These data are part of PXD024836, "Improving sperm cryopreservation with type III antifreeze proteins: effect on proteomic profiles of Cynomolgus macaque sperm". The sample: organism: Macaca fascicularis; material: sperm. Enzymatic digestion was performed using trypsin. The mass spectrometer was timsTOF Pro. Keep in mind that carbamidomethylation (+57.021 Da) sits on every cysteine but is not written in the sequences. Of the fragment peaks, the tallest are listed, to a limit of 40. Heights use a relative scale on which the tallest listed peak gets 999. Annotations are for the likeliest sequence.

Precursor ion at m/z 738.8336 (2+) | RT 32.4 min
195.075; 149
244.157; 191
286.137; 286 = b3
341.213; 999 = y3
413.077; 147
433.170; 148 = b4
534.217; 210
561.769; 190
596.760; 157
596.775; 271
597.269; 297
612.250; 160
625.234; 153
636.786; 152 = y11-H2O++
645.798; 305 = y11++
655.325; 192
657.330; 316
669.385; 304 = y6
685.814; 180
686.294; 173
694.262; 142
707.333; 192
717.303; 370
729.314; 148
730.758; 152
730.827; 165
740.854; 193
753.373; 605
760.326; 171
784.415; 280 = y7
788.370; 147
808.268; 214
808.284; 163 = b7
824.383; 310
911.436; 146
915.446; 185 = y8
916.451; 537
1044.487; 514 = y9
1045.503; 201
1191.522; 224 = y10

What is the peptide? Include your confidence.
DAVM[+15.9949]EMN[+0.9840]SIQPPK
Match confidence: 0.98